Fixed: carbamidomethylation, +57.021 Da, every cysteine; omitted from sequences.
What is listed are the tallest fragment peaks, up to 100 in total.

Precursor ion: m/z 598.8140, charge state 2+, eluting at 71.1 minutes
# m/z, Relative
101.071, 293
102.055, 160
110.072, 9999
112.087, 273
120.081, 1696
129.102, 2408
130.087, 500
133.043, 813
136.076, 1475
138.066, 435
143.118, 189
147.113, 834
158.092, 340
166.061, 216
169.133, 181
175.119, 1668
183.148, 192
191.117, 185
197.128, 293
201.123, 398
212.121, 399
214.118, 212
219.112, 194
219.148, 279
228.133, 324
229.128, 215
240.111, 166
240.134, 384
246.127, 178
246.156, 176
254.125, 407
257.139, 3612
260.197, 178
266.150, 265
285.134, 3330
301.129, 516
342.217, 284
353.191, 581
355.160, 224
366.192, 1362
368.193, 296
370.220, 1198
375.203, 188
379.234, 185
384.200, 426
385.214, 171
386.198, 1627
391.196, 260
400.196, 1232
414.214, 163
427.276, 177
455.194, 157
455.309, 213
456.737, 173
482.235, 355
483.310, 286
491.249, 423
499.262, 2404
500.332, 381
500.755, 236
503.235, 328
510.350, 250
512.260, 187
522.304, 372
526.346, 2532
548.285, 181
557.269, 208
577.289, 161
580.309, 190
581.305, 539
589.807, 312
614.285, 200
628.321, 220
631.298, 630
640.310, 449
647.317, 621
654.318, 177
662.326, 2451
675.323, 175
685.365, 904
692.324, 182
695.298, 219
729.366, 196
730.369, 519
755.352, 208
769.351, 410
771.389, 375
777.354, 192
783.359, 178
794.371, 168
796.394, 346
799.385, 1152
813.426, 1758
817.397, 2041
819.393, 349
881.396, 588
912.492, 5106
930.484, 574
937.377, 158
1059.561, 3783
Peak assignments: 175.119 -> y1 +R, 246.156 -> y2 +A, 522.304 -> y4 +YL, 685.365 -> y5 +Y, 813.426 -> y6 +Q, 912.492 -> y7 +V, 1059.561 -> y8 +F, 285.134 -> b2 +HF, 384.200 -> b3 +V, 512.260 -> b4 +Q, 675.323 -> b5 +Y, 158.092 -> y1-NH3, 229.128 -> y2-NH3, 796.394 -> y6-NH3, 366.192 -> b3-H2O, 257.139 -> a2, 589.807 -> precursor-H2O++, 228.133 -> internal-VQ, 375.203 -> internal-FVQ, 391.196 -> internal-VQY, 455.194 -> internal-QYY, 101.071 -> immonium Q, 110.072 -> immonium H, 112.087 -> immonium R-NH3, 120.081 -> immonium F, 136.076 -> immonium Y
Peptide matches: {"HFVQYYLAR": 0.99}
Monoisotopic mass: 1195.6138 Da
Precursor mass error: -0.3 ppm
Probably mixed in: NRLDYHISVQNMM(ox)R (3+), giving 499.262 -> b4, 662.326 -> b5, 695.298 -> y5, 799.385 -> b6, 881.396 -> y7

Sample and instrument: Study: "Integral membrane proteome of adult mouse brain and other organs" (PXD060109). Sample from Mus musculus. The peptides result from digestion with trypsin.